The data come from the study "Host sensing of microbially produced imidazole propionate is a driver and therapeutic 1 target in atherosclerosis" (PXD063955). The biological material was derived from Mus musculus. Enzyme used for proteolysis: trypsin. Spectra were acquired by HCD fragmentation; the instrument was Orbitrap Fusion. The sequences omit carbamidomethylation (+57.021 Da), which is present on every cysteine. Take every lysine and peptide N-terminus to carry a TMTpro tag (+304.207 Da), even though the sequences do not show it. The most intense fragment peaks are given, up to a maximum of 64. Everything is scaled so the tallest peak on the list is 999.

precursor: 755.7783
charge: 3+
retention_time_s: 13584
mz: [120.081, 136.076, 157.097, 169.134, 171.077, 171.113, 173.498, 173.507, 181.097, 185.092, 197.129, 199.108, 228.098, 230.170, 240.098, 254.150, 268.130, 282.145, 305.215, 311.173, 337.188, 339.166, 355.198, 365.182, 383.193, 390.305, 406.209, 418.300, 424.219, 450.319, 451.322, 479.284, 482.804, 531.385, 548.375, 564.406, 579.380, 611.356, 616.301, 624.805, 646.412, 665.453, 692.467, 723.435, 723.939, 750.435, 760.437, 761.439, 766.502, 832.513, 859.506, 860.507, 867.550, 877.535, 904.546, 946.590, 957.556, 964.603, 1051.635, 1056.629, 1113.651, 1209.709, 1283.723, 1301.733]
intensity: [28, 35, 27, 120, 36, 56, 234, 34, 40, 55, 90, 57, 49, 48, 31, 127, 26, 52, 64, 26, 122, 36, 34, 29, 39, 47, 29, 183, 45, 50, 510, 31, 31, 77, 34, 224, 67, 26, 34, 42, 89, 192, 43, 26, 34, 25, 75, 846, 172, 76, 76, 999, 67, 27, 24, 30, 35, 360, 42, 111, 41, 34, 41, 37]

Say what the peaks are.
451.322 y1 +K
564.406 y2 +L
665.453 y3 +T
766.502 y4 +T
867.550 y5 +T
964.603 y6 +P
482.804 y6^2
1051.635 y7 +S
1209.709 y9 +GT
418.300 b1 +I
531.385 b2 +L
646.412 b3 +D
761.439 b4 +D
860.507 b5 +V
957.556 b6 +P
1056.629 b7 +V
1113.651 b8 +G
1301.733 b10 +TS
946.590 y6-H2O
1283.723 b10-H2O
390.305 a1
832.513 a5
157.097 internal VG
169.134 internal VP-CO
171.113 internal PT-CO
181.097 internal PT-H2O
185.092 internal SP
197.129 internal VP
199.108 internal PT
254.150 internal PVG
355.198 internal PVGT
305.215 whole tag

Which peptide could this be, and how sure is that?
ILDDVPVGTSPTTTLK
Confidence: 0.99
Other contenders: none